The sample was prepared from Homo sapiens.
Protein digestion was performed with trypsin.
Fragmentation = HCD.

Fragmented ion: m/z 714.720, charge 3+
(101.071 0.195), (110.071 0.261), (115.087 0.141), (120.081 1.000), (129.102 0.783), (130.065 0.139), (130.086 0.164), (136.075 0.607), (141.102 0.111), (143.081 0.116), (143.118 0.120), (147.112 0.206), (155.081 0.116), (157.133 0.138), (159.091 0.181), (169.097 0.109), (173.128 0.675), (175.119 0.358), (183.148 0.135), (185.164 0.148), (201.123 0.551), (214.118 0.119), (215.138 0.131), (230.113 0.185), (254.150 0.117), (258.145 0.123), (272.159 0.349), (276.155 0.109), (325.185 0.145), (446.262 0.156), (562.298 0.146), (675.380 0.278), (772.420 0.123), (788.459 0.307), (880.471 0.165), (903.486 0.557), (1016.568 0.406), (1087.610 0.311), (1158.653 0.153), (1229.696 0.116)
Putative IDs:
1. LSKENSLITQFTSFVAVEK via the M+1 peak 80%
2. LSKENSLITQ[+0.9840]FTSFVAVEK 5%
The 1 Da shift has two readings: isotope or deamidation.
Source protein: Protein mono-ADP-ribosyltransferase PARP4 (PARP4, Q9UKK3); Neutral mass: 2141.138 Da (M+1 peak)
Fragment annotation (best match): 101.071 is immonium Q, 120.081 is immonium F, 129.102 is y_1-H2O+, 130.086 is y_1-NH3+, 147.112 is y_1+, 173.128 is a_2+, 201.123 is b_2+, 258.145 is y_2-H2O+, 276.155 is y_2+, 446.262 is y_4+, 772.420 is b_7+, 880.471 is y_8+